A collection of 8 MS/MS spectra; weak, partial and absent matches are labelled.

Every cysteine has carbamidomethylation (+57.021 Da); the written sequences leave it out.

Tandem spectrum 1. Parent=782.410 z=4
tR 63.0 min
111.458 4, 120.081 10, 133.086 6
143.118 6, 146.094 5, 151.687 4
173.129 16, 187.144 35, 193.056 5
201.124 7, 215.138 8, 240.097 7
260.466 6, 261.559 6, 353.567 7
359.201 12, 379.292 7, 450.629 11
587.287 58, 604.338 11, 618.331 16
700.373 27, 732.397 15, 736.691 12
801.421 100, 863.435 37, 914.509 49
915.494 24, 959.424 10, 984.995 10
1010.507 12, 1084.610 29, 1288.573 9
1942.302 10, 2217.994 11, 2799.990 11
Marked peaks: 359.201 is y3 +PSR, 587.287 is y5 +NN, 700.373 is y6 +L, 801.421 is y7 +T, 914.509 is y8 +L, 1084.610 is y10 +GI, 215.138 is b2 +TL, 618.331 is b5 +QQF, 187.144 is a2, 173.129 is SI-CO internal, 201.124 is SI internal, 120.081 is imm(F)
Assignment: TLQQFPGGSIDLQKEDN[Deamidated]GIGILTLNNPSR
Probability: 80%
Other candidates: TLQQFPGGSIDLQ[Deamidated]KEDNGIGILTLNNPSR 10%
Positional isomers that this scan does not fully resolve.
Organism: Homo sapiens

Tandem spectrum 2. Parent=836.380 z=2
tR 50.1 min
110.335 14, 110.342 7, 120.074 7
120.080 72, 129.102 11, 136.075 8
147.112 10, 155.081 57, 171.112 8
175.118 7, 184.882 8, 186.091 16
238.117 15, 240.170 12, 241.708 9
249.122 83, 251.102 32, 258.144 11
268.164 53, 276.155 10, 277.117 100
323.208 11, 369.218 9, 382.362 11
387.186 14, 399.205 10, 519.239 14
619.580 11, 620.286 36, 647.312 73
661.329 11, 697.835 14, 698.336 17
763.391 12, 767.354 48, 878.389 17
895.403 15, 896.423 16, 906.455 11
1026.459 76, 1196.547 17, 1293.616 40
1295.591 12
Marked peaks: 147.112 is y1 +K, 276.155 is y2 +E, 519.239 is y4 +NE, 620.286 is y5 +T, 767.354 is y6 +F, 895.403 is y7 +Q, 1026.459 is y8 +M, 1196.547 is y10 +GI, 1293.616 is y11 +P, 647.312 is y11++, 697.835 is y12++ +T, 277.117 is b2 +FE, 129.102 is y1-H2O, 258.144 is y2-H2O, 387.186 is y3-H2O, 878.389 is y7-NH3, 249.122 is a2, 155.081 is PG internal, 171.112 is GI internal, 268.164 is PGI internal, 399.205 is PGIM internal, 120.080 is imm(F), 698.336 is y12++ 13C
Assignment: FETPGIMQFTNEEK picked at isotope +1
Probability: 90%
Other candidates: -
Mods: none
Calculated monoisotopic mass: 1669.7658 Da
Organism: Homo sapiens

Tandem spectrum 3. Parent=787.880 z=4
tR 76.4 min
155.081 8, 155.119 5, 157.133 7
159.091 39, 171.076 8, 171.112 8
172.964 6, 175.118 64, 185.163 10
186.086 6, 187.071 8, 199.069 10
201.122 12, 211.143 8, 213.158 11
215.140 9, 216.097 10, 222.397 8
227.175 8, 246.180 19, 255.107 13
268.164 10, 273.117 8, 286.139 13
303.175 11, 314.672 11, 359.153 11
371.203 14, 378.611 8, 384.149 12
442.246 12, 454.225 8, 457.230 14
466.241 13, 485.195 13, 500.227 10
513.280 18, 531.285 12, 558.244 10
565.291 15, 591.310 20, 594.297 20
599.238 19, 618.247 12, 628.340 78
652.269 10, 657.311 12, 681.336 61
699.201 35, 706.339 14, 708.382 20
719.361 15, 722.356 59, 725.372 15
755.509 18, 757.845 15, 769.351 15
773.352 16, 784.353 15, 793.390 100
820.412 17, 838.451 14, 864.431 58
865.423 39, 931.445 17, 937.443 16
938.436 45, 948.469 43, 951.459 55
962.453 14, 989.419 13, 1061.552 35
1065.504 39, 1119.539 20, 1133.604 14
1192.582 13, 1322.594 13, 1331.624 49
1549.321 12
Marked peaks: 175.118 is y1 +R, 303.175 is y2 +Q, 466.241 is y3 +Y, 594.297 is y4 +Q, 722.356 is y5 +Q, 793.390 is y6 +A, 864.431 is y7 +A, 951.459 is y8 +S, 1065.504 is y9 +N, 1322.594 is y12 +DAA, 216.097 is b2 +QS, 273.117 is b3 +G, 199.069 is b2-NH3, 255.107 is b3-H2O, 384.149 is b4-NH3, 485.195 is b5-NH3, 599.238 is b6-H2O, 937.443 is b9-H2O, 962.453 is b18-NH3++, 286.139 is VDA internal, 359.153 is SGVD internal, 454.225 is DPLQ internal
Assignment: QSGQTDPLQKEELQSGVDAANSAAQQYQR picked at isotope +1
Probability: 90%
Other candidates: -
Mods: none
Calculated monoisotopic mass: 3146.4865 Da
Organism: Homo sapiens

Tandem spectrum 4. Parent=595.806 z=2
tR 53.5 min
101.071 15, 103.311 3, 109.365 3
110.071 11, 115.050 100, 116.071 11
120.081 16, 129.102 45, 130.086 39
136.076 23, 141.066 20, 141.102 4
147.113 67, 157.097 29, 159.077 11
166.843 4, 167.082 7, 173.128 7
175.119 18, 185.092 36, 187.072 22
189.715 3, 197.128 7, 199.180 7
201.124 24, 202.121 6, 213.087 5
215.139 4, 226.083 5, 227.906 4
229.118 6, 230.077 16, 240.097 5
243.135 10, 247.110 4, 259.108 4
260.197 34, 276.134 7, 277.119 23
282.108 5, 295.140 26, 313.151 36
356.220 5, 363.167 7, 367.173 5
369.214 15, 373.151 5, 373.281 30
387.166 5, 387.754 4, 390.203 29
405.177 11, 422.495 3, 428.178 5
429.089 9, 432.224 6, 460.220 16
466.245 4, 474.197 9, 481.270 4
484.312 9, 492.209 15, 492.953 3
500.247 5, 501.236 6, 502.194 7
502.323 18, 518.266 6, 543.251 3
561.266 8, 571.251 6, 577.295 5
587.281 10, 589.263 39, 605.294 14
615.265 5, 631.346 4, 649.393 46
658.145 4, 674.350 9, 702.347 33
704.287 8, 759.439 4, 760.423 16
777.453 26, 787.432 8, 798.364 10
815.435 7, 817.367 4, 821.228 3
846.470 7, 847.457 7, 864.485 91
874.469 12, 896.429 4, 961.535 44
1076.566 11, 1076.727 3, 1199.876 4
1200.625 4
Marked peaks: 147.113 is y1 +K, 260.197 is y2 +L, 373.281 is y3 +L, 502.323 is y4 +E, 649.393 is y5 +F, 777.453 is y6 +Q, 864.485 is y7 +S, 961.535 is y8 +P, 481.270 is y8++, 1076.566 is y9 +D, 115.050 is b1 +[Carbamyl]-A, 230.077 is b2 +D, 129.102 is y1-H2O, 130.086 is y1-NH3, 484.312 is y4-H2O, 759.439 is y6-H2O, 760.423 is y6-NH3, 846.470 is y7-H2O, 847.457 is y7-NH3, 157.097 is PS-CO internal, 167.082 is PS-H2O internal, 185.092 is PS internal, 213.087 is DP internal, 215.139 is EL-CO internal, 243.135 is EL internal, 259.108 is FE-H2O internal, 276.134 is QF internal, 277.119 is FE internal, 295.140 is PSQ-H2O internal, 313.151 is PSQ internal, 356.220 is ELL internal, 363.167 is SQF internal, 387.166 is QFE-H2O internal, 390.203 is FEL internal, 405.177 is QFE internal, 428.178 is DPSQ internal, 460.220 is PSQF internal, 492.209 is SQFE internal, 589.263 is PSQFE internal, 702.347 is PSQFEL internal, 101.071 is imm(Q), 120.081 is imm(F)
Assignment: [Carbamyl]-ADPSQFELLK
Probability: 99%
Other candidates: -
Mods: carbamylation on the N-terminus
Calculated monoisotopic mass: 1189.5979 Da

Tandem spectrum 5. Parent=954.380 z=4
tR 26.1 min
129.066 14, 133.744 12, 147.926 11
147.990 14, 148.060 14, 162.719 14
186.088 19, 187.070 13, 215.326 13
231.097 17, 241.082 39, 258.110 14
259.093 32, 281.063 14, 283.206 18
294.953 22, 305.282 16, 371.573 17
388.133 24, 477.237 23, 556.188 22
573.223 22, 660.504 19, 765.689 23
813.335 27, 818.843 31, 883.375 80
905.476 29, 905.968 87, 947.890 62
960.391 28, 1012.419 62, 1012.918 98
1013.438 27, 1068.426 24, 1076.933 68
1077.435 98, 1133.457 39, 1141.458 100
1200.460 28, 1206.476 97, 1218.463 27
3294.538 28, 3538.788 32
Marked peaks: 477.237 is y5, 818.843 is y16++, 883.375 is y17++ +E, 947.890 is y18++ +E, 1012.419 is y19++ +E, 1076.933 is y20++ +E, 1141.458 is y21++ +E, 259.093 is b2 +EE, 388.133 is b3 +E, 960.391 is b8, 1218.463 is b10 +EE, 1068.426 is y20-NH3++, 241.082 is b2-H2O, 556.188 is b5-H2O, 813.335 is b7-H2O, 1200.460 is b10-H2O, 231.097 is a2, 129.066 is GA internal, 186.088 is GQ internal, 187.070 is EG internal, 258.110 is QE internal, 1012.918 is y19++ 13C, 1077.435 is y20++ 13C
Assignment: EEEGEKEEEEGQEEEEEEDEGAKSDQAEEGGSEK picked at isotope +1
Probability: 90%
Other candidates: -
Mods: none
Calculated monoisotopic mass: 3812.4788 Da
Organism: Homo sapiens

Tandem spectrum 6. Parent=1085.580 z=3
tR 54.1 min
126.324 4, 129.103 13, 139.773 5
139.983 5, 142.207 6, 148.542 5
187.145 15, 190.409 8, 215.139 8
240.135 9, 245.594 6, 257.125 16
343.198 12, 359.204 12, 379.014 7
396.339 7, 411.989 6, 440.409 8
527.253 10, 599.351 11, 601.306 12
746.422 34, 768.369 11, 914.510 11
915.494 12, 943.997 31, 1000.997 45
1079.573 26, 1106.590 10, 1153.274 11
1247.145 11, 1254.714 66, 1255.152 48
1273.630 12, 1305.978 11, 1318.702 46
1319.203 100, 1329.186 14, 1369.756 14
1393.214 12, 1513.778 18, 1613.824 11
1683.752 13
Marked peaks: 359.204 is y3 +PSR, 914.510 is y8, 1254.714 is y12, 1369.756 is y13 +N[Deamidated], 1613.824 is y15 +ED, 1255.152 is y24++, 599.351 is b5, 746.422 is b6 +F, 1513.778 is b14, 1000.997 is b18++, 1079.573 is p-H2O+++, 343.198 is TLQ internal
Assignment: KTLQQFPGGSIDLQKEDN[Deamidated]GIGILTLNNPSR
Probability: 90%
Other candidates: -
Mods: deamidation on N18
Calculated monoisotopic mass: 3253.6943 Da
Organism: Homo sapiens

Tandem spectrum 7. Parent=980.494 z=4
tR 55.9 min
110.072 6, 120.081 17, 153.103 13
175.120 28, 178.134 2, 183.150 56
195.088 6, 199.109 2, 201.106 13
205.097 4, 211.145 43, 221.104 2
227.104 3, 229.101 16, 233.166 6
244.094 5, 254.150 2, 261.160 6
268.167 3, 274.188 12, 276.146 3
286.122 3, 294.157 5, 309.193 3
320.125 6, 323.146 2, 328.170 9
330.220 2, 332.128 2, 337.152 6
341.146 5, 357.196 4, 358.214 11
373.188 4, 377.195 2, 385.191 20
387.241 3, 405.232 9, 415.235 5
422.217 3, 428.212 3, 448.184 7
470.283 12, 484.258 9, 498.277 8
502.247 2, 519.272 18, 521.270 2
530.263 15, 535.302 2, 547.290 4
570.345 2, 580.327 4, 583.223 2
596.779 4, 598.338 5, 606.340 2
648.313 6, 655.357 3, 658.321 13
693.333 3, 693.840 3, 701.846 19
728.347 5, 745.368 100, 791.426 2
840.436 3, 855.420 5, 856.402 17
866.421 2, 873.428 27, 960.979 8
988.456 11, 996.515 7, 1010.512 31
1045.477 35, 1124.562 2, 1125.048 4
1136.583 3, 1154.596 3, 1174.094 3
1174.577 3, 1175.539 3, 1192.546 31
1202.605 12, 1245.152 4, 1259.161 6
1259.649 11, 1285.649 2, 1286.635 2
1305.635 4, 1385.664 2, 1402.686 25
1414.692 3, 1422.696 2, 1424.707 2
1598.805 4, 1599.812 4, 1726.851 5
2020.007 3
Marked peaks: 175.120 is y1 +R, 274.188 is y2 +V, 405.232 is y3 +M, 519.272 is y4 +N, 648.313 is y5 +E, 745.368 is y6 +P, 373.188 is y6++, 873.428 is y7 +Q, 988.456 is y8 +D, 1045.477 is y9 +G, 1192.546 is y10 +F, 596.779 is y10++, 1305.635 is y11 +L, 1402.686 is y12 +P, 701.846 is y12++, 261.160 is b2 +LF, 598.338 is b5 +VTH, 655.357 is b6 +G, 840.436 is b8 +GQ, 521.270 is b10++ +NS, 1154.596 is b11 +I, 1285.649 is b12 +M, 1414.692 is b13 +E, 1598.805 is b15 +AI, 1726.851 is b16 +Q, 960.979 is b18++ +HG, 2020.007 is b19 +V, 1010.512 is b19++, 1124.562 is b21++ +PM, 1174.094 is b22++ +V, 1202.605 is b23++ +G, 1259.161 is b24++ +I, 502.247 is y4-NH3, 728.347 is y6-NH3, 855.420 is y7-H2O, 856.402 is y7-NH3, 428.212 is y7-H2O++, 1385.664 is y12-NH3, 693.333 is y12-NH3++, 580.327 is b5-H2O, 1136.583 is b11-H2O, 233.166 is a2, 570.345 is a5, 183.150 is IP-CO internal, 195.088 is HG internal, 199.109 is PE-CO internal, 201.106 is PM-CO internal, 205.097 is FG internal, 211.145 is IP internal, 227.104 is PE internal, 229.101 is PM internal, 244.094 is DQ internal, 254.150 is GVP internal, 268.167 is GIP internal, 294.157 is HGV internal, 320.125 is FGD internal, 323.146 is QHG internal, 328.170 is VPM internal, 332.128 is MEA internal, 341.146 is DQP internal, 358.214 is PLF internal, 385.191 is GVPM internal, 415.235 is PLFG internal, 422.217 is QHGV internal, 448.184 is FGDQ internal, 498.277 is PMVGI internal, 530.263 is PLFGD internal, 658.321 is PLFGDQ internal, 110.072 is imm(H), 120.081 is imm(F), 693.840 is y12-NH3++ 13C, 1599.812 is b15 13C
Assignment: LFVTHGGQNSIMEAIQHGVPMVGIPLFGDQPENMVR
Probability: 99%
Other candidates: -
Mods: none
Calculated monoisotopic mass: 3917.9379 Da
Organism: Homo sapiens

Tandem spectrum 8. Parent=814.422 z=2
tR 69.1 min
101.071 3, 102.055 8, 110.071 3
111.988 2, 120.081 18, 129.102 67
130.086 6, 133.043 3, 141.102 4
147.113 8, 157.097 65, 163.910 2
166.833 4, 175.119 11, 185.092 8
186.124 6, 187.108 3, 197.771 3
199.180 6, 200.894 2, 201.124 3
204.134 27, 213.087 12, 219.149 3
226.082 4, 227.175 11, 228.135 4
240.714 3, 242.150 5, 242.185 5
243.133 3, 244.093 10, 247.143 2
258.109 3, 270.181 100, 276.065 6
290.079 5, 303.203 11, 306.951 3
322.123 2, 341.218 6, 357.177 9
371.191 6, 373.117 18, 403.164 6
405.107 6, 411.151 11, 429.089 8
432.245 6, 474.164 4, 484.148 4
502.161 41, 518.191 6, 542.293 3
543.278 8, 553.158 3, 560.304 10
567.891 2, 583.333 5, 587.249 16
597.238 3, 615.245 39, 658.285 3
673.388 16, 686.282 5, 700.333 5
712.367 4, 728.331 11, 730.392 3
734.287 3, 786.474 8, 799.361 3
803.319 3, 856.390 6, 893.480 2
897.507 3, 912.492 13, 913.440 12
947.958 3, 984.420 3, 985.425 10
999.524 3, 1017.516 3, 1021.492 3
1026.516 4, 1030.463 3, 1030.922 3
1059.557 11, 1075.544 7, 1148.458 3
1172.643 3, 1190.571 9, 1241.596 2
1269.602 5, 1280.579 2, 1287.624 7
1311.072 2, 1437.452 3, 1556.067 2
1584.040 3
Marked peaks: 147.113 is y1 +K, 204.134 is y2 +G, 303.203 is y3 +V, 432.245 is y4 +E, 560.304 is y5 +Q, 673.388 is y6 +I, 786.474 is y7 +I, 1075.544 is y9 +CE, 1190.571 is y10 +D, 1287.624 is y11 +P, 157.097 is b1 +[Carbamyl]-L, 270.181 is b2 +L, 341.218 is b3 +A, 130.086 is y1-NH3, 186.124 is y2-H2O, 187.108 is y2-NH3, 542.293 is y5-H2O, 543.278 is y5-NH3, 897.507 is y8-H2O, 129.102 is a1, 242.185 is a2, 185.092 is PD-CO internal, 199.180 is II-CO internal, 213.087 is PD internal, 227.175 is II internal, 242.150 is IQ internal, 243.133 is EI internal, 258.109 is QE internal, 276.065 is DC internal, 290.079 is CE internal, 357.177 is QEV internal, 371.191 is IQE internal, 373.117 is PDC internal, 403.164 is CEI internal, 405.107 is DCE internal, 502.161 is PDCE internal, 518.191 is DCEI internal, 615.245 is PDCEI internal, 728.331 is PDCEII internal, 101.071 is imm(Q), 102.055 is imm(E), 133.043 is imm(C(cam))
Assignment: [Carbamyl]-LLAPDCEIIQEVGK
Probability: 99%
Other candidates: -
Mods: carbamylation on the N-terminus
Calculated monoisotopic mass: 1626.8287 Da
Organism: Homo sapiens

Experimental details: Taxon: Homo sapiens. Enzyme used for proteolysis: trypsin. The peptide ions were fragmented by HCD.